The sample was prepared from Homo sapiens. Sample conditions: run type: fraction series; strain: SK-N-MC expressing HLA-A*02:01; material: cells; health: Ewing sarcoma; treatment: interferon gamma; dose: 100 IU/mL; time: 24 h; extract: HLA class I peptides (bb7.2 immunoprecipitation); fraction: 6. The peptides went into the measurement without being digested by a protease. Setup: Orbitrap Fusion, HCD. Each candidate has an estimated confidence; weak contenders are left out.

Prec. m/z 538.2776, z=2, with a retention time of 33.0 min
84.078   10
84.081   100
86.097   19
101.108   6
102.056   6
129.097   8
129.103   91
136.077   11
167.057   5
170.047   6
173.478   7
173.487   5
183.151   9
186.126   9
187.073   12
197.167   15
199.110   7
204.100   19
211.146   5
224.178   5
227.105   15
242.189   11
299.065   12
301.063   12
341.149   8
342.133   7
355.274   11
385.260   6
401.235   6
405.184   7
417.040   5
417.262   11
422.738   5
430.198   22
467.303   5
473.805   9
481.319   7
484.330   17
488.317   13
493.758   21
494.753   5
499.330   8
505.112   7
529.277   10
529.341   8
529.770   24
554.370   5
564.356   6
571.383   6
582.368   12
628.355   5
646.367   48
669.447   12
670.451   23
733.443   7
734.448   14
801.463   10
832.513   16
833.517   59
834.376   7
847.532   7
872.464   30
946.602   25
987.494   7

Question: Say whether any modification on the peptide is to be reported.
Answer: Yes, as follows: oxidation on M6.

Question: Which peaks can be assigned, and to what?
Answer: immonium K-17 = 84.081, immonium L/I = 86.097, a1 = 101.108, immonium E = 102.056, y2-17 = 187.073, y2 = 204.100, b2-18 = 224.178, b2 = 242.189, int(PEN) = 341.149, b3 = 355.274, int(LGSM(+15.99)) = 405.184, y4 = 430.198, b5-18 = 481.319, b9^2 = 493.758, b5 = 499.330, p-18^2 = 529.277, p-17^2 = 529.770, b6-64 = 582.368, b6-18 = 628.355, b6 = 646.367, y8 = 834.376, b8 = 872.464

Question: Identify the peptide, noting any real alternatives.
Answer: KLLGSM(+15.99)PENA
Certainty: 0.99
Runners-up: none found

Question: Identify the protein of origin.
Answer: Condensin complex subunit 3 (NCAPG, Q9BPX3), residues 124 to 133.

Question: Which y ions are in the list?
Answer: y2, y4 and y8.

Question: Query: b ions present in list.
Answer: b2, b3, b5, b6, b8 and b9.

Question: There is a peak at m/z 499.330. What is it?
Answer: m/z 499.330, ion b5, the first 5 residues (KLLGS), charge 1+.